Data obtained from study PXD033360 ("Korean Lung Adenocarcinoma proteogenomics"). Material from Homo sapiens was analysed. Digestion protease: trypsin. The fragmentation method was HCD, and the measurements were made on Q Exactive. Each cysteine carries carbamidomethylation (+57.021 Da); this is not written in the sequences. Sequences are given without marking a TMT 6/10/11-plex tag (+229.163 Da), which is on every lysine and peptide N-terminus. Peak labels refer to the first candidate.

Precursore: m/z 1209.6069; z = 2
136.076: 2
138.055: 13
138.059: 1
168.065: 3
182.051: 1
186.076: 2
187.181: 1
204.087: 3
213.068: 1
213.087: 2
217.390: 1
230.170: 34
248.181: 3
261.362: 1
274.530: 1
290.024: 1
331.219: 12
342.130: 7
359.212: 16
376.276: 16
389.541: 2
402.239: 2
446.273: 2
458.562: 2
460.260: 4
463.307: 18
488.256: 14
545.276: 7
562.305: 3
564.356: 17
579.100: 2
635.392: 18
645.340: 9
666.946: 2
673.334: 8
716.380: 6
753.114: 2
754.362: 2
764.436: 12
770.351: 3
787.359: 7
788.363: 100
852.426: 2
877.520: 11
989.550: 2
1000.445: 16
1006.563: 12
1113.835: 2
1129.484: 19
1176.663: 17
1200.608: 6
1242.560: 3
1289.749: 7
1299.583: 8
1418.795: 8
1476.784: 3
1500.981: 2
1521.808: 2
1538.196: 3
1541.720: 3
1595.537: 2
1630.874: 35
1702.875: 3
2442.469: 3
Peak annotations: int. DP = 213.09; tag ion = 230.17; a1 = 331.22; int. PDE = 342.13; b1 = 359.21; y1 = 376.28; a2 = 460.26; y2 = 463.31; b2 = 488.26; b3 = 545.28; y3 = 564.36; y4 = 635.39; a4 = 645.34; b4 = 673.33; y5 = 764.44; b5-H2O = 770.35; b5 = 788.36; y6 = 877.52; b7 = 1000.45; y7 = 1006.56; b8 = 1129.48; y9 = 1176.66; p-H2O++ = 1200.61; b9 = 1242.56; y10 = 1289.75; b10 = 1299.58; y11 = 1418.80; b12 = 1541.72; y13 = 1630.87
Likeliest peptide: EEGQDPDEIGIELEATSK
P(correct): 90%
Error: -9.2 ppm | Bonds covered: 16 of 17 | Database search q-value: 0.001 | Protein's organism: Homo sapiens